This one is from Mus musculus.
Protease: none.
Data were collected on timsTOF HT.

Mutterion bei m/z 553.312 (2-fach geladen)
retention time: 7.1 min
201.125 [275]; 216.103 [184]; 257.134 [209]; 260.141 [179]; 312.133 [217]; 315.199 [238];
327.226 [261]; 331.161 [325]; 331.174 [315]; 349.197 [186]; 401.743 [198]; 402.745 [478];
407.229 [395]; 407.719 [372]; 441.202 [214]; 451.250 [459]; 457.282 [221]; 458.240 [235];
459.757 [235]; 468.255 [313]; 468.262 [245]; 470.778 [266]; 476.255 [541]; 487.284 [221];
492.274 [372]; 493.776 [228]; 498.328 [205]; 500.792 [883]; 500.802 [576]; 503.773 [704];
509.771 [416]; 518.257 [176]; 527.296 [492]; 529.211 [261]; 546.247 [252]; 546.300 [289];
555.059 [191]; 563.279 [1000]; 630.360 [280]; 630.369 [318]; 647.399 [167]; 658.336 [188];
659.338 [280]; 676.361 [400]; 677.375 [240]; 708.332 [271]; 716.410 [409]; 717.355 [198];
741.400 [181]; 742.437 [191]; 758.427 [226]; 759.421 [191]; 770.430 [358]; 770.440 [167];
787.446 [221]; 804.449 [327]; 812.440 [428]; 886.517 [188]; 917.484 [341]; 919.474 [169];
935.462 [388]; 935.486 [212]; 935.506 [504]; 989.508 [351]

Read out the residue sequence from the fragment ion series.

The precursor has m/z 553.312 and charge 2+, which gives a neutral mass of 1104.609 Da.

The y ladder begins at 19.018 (water plus a proton) and is read from the C-terminus:
y 476.255: +457.237 = an unresolved gap
y 563.279: +87.024 = S
y 676.361: +113.082 = L/I
y 804.449: +128.088 = K
y 935.506: +131.057 = M
How far from the last y ion to MH+? 170.11 = a gap that may be A + V, or G + L/I (this step gives no order)

From the N-terminus, the b series, with one proton (1.007) as its origin:
b 630.360: +629.353 = an unresolved gap
b 758.427: +128.067 = Q
b 886.517: +128.090 = K
From the final b ion to the whole peptide (MH+ minus water): 201.09 = a gap that may be N + S (this step gives no order)

These steps get as far as {170.11}MKLSQK{201.09}, leaving the gaps open. Any L could be I.

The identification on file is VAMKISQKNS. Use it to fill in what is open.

170.11 Da is VA, whose residues add up to 170.106.
201.09 Da is NS, whose residues add up to 201.075.
The peptide's calculated mass is 1104.596 Da.

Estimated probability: 90%
Assigned peaks: 331.161 (y3-NH3), 457.282 (KISQ internal), 458.240 (y4-H2O), 468.255 (y8(2+)), 476.255 (y4), 492.274 (b9-NH3(2+)), 500.792 (b9(2+)), 503.773 (y9(2+)), 546.247 (y5-NH3), 563.279 (y5), 630.360 (b6), 659.338 (y6-NH3), 676.361 (y6), 741.400 (b7-NH3), 758.427 (b7), 787.446 (y7-NH3), 804.449 (y7), 886.517 (b8), 917.484 (y8-H2O), 935.506 (y8), 989.508 (y9-NH3)